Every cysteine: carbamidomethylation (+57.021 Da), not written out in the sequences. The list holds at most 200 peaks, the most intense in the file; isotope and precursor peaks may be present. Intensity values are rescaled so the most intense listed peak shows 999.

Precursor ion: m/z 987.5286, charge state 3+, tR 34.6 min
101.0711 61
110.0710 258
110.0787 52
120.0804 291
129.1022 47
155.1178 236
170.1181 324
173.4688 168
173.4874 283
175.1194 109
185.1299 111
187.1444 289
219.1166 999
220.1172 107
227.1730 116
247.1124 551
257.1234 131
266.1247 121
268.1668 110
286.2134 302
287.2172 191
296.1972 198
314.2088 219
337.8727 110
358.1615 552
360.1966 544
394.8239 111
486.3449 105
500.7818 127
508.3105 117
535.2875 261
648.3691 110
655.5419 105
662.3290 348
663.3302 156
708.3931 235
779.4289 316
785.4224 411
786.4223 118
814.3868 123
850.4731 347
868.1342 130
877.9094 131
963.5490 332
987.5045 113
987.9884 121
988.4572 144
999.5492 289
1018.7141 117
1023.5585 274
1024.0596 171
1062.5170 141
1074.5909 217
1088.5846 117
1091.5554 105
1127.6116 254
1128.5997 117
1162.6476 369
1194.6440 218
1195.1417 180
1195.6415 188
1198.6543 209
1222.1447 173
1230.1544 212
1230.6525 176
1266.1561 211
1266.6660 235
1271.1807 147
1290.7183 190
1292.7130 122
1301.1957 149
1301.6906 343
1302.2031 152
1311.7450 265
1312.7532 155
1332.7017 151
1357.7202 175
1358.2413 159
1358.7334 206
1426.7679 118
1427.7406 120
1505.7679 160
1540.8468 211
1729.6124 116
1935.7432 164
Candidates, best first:
1) M[Oxidation]VLAAAGGVEHQQLLDLAQK[hydroxyisobutyryl]HLSSVSR | fairly high, 90%
Monoisotopic mass: 2959.5549 Da
Intensity explained: 44%
Bond coverage: 14 of 26
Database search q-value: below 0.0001
Taxon: Mus musculus
Precursor neutral mass: 2959.564 Da
Stretches of unproven order: M1-V2, G7-E10, H11-L15, S23-S26
Assignments: [(101.0711, "imm Q"), (110.0710, "imm H"), (175.1194, "y_1"), (219.1166, "a_2"), (220.1172, "a_2 13C"), (247.1124, "b_2"), (257.1234, "internal AAGG"), (296.1972, "b_3-CH4SO"), (360.1966, "b_3"), (535.2875, "y_5"), (648.3691, "y_6"), (785.4224, "y_7"), (786.4223, "y_7 13C"), (999.5492, "y_8"), (1023.5585, "y_17^2"), (1024.0596, "y_17^2 13C"), (1088.5846, "b_20^2"), (1127.6116, "y_9"), (1128.5997, "y_19-H2O^2"), (1194.6440, "y_21^2"), (1195.1417, "y_21^2 13C"), (1195.6415, "y_21^2 13C2"), (1198.6543, "y_10"), (1230.1544, "y_22^2"), (1230.6525, "y_22^2 13C"), (1301.1957, "y_24^2"), (1301.6906, "y_24^2 13C"), (1302.2031, "y_24^2 13C2"), (1311.7450, "y_11"), (1312.7532, "y_11 13C"), (1357.7202, "y_25^2"), (1426.7679, "y_12")]

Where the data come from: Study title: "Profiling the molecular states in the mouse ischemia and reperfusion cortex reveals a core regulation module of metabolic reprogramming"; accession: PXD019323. Material from Mus musculus was analysed. Proteolysis: trypsin. Which instrument and fragmentation? Q Exactive Plus and HCD.